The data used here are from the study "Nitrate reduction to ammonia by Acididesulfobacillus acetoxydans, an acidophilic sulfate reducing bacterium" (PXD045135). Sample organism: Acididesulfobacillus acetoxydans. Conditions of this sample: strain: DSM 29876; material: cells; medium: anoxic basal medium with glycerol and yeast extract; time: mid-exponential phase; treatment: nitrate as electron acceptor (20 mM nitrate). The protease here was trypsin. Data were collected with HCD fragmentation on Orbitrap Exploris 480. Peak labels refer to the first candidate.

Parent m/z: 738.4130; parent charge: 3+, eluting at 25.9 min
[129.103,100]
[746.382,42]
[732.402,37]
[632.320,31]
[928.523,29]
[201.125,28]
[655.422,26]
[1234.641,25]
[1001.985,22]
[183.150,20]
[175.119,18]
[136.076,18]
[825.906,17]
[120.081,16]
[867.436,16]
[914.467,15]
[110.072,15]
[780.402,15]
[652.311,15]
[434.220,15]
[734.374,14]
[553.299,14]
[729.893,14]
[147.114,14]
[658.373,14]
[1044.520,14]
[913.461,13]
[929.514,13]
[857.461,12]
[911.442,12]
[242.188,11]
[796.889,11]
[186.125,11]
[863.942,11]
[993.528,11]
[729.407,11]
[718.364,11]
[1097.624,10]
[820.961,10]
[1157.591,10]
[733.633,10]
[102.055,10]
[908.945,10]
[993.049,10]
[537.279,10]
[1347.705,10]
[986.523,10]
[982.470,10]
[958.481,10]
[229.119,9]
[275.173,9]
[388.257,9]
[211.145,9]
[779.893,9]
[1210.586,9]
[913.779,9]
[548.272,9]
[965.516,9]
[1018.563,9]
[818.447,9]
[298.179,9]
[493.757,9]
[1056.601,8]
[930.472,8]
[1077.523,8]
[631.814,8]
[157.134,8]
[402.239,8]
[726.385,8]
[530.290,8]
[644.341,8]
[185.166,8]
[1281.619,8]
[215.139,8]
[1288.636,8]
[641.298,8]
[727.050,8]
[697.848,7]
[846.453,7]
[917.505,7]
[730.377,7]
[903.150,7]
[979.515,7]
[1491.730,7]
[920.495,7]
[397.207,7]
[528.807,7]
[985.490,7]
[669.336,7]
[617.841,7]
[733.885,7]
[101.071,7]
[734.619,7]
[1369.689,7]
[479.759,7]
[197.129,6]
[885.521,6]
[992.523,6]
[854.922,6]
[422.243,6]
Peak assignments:
147.114 y1 +K
275.173 y2 +Q
388.257 y3 +L
655.422 y6 +PAV
928.523 y9 +GTD
1056.601 y10 +K
528.807 y10 2+
820.961 y16 2+
993.049 y19 2+ +DTK
229.119 b2 +EV
1044.520 b10
1157.591 b11 +L
779.893 b15 2+
863.942 b17 2+ +PA
129.103 y1-H2O
102.055 a1
201.125 a2
732.402 precursor-H2O 3+
101.071 imm. Q
Match: EVDTKDLATALKGTDPAVLQK (very strong, 99%)
Modifications: none | Elemental formula: C96H165N25O34 | Calculated mass: 2212.1951 Da | Precursor error: +10.0 ppm | Share of listed intensity explained: 29% | Backbone bonds with an ion: 10 of 20 | Protein's organism: Acididesulfobacillus acetoxydans | Stretches of unproven order: E1-V2, D3-K5, D6-A10, G13-D15, P16-A17
Likely co-fragmented peptide: MRELKEAGAFNDTPLADLDSKDYAQR (4+), giving y1 175.119, y4 537.279, b5 658.373, y6 780.402, y7 867.436